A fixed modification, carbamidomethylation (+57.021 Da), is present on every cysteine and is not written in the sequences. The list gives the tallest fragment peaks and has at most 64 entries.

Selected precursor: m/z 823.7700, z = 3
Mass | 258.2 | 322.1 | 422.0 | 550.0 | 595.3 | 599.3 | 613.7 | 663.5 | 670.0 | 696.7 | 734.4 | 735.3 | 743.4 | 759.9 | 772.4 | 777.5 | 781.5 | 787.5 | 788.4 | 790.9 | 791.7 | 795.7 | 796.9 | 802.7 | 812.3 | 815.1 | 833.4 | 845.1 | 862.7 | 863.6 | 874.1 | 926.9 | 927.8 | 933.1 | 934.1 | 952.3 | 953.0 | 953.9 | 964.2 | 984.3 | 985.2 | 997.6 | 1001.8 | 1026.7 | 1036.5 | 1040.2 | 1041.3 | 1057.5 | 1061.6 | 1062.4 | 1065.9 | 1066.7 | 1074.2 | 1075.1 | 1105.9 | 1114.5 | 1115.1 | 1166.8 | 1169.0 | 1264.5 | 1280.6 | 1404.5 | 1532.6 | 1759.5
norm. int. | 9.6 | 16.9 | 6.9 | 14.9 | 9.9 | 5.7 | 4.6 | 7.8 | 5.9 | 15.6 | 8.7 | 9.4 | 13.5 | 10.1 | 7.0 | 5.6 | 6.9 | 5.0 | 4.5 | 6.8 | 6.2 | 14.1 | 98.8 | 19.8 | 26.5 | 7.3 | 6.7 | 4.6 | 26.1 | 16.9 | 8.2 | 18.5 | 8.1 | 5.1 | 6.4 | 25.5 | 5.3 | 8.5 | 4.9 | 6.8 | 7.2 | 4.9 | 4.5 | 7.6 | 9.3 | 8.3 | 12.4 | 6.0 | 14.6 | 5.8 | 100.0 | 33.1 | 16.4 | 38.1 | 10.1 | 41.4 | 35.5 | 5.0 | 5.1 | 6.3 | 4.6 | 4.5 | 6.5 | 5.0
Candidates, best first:
1) QIFIDKYGLSDKQAQAILDM[Oxidation]R, high, 99%
Modifications: oxidation on M20 | Molecular formula: C109H177N29O34S | Explained intensity: 40% | Bonds covered: 10 of 20 | Protein: DNA gyrase subunit A (gyrA, A0A2T5IIJ2) | Species: Trichococcus patagoniensis | Observed mass: 2468.288 Da | Stretches of unproven order: Q1-I2, I4-D5, K6-D11, Q13-A14, L18-D19, M20-R21
Ion assignments: y2 322.1 | y4 550.0 | y5 663.5 | y6 734.4 | y7 862.7 | y9 1061.6 | y10^2 595.3 | y16^2 926.9 | y18^2 1041.3 | y19^2 1114.5 | y19^3 743.4 | b11 1280.6 | y14-H2O^2 772.4 | b5-H2O 599.3 | b19-H2O^2 1065.9 | y12^2 or b12-NH3^2 696.7 | b13-H2O^2 or b20-H2O^3 759.9 | y19-H2O^2 or y19-NH3^2 1105.9 | y7 13C 863.6

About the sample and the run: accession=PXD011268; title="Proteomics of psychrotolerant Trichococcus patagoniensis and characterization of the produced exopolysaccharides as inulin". Sample from Trichococcus patagoniensis. Sample conditions: strain: DSM 18806T; material: cells; treatment: growth at 30 °C; extract: French press lysate, in-gel tryptic digest; fraction: gel slice a. The digestion used trypsin. How were the spectra acquired? On LTQ Orbitrap, using CID. Low-resolution MS/MS; allow 0.5 m/z on fragment masses.